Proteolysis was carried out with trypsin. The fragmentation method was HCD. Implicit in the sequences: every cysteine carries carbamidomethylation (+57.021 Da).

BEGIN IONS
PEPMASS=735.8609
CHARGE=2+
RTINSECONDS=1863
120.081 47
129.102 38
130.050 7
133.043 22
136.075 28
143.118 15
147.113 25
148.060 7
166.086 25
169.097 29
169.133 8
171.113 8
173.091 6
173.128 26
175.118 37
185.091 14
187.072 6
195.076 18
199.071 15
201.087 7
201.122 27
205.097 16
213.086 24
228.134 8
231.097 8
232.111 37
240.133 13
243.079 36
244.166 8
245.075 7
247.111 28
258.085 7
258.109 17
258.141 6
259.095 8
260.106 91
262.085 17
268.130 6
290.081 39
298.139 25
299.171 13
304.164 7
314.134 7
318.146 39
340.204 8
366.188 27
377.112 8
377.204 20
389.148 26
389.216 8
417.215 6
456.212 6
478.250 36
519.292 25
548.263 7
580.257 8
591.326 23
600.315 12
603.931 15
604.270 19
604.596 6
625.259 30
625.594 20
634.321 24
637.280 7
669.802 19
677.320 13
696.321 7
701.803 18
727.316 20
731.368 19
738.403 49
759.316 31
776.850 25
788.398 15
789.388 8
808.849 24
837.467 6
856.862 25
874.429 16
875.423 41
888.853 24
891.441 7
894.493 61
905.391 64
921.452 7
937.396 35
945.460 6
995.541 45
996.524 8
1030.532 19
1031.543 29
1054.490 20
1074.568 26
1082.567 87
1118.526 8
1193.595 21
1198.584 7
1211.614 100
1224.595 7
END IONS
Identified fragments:
120.081	F immonium
129.102	y(1)-H2O+
133.043	C(cam) immonium
147.113	y(1)+
232.111	a(2)+
258.141	y(2)-H2O+
260.106	b(2)+
304.164	int GVF
377.112	int CES
377.204	y(3)+
389.148	b(3)+
478.250	y(4)+
677.320	y(12)-H2O++
738.403	y(6)+
837.467	y(7)+
894.493	y(8)+
995.541	y(9)+
1082.567	y(10)+
1193.595	y(11)-H2O+
1211.614	y(11)+
Top candidate: VCESTGVFLTTEK
Confidence: 0.99
Competing matches: n/a
Modified residues: only the fixed ones; Matched intensity: 35%; Bonds covered: 9 of 12; Residues whose order the peaks leave open: V1-C2, F8-L9, T11-E12